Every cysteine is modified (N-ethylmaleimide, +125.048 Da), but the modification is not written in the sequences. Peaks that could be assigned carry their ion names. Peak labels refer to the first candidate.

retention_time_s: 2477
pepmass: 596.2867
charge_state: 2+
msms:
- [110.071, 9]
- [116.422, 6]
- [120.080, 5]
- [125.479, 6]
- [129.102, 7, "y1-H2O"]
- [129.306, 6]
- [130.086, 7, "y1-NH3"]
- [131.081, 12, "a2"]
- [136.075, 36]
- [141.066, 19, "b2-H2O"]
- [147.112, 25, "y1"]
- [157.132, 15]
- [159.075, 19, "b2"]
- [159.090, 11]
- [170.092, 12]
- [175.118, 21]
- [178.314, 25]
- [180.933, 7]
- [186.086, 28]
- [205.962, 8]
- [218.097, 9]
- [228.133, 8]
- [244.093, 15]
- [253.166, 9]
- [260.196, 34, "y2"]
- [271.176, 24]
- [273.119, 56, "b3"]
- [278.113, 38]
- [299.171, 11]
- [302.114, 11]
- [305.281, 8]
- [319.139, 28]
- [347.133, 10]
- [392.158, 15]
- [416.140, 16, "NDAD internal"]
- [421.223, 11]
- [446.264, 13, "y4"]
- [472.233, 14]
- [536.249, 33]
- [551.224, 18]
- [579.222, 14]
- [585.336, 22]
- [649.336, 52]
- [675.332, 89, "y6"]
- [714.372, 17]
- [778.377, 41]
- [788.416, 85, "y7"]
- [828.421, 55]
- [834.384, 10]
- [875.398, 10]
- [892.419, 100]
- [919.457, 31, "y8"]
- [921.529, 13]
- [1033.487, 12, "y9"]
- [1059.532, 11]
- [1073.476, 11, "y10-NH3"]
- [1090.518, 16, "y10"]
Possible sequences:
- TGNMLNDADIK	99%
Modifications: none
Precursor error: -1.1 ppm
Matched intensity: 36%
Measured neutral mass: 1190.559 Da
Probably mixed in: GGAINELDVM[Oxidation]R (2+), giving y1 175.118, b3 186.086, b4 299.171, y3 421.223, y4 536.249, y5 649.336, y6 778.377, y7 892.419

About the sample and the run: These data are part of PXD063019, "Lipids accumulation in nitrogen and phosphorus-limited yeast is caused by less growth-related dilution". The study's record names Yarrowia lipolytica and Rhodotorula toruloides. Sample conditions: strain: IFO0880; material: cells; method: label-free data-dependent acquisition, Orbitrap Fusion Lumos. The digesting enzyme was trypsin. Fragmented using HCD.